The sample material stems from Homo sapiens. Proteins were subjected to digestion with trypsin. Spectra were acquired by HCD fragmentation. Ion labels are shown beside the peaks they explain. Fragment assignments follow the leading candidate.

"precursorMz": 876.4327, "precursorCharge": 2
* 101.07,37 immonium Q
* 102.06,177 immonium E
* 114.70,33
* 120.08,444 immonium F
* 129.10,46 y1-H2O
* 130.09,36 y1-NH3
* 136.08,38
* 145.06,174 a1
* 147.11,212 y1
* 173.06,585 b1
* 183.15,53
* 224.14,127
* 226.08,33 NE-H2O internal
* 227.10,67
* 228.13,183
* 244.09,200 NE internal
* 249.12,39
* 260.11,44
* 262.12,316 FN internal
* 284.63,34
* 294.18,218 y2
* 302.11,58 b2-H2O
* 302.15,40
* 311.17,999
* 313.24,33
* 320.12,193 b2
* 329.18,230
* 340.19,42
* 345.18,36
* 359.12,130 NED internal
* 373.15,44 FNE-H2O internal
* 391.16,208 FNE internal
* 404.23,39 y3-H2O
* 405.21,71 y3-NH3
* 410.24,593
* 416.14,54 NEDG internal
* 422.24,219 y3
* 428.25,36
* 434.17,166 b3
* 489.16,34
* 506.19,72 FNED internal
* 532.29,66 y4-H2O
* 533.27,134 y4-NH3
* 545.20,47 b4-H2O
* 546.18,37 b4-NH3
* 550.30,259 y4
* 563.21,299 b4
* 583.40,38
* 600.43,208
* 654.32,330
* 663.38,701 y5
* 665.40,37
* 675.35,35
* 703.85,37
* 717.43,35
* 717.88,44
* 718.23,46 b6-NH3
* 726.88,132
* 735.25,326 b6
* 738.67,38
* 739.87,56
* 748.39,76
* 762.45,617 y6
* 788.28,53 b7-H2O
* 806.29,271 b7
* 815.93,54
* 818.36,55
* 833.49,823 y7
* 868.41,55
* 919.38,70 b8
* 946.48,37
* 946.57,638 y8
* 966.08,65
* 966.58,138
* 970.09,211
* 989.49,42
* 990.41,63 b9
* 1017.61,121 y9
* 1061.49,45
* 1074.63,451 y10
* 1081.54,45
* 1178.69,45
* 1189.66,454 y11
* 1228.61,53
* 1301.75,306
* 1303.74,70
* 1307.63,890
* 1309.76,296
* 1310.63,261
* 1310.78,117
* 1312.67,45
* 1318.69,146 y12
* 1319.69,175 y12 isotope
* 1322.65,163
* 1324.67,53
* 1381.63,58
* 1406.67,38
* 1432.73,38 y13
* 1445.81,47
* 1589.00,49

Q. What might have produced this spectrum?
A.
1. (+43.01)-EFNEDGALAVLQQFK | 0.99

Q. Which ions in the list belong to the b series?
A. b1, b2, b3, b4, b6, b7, b8 and b9.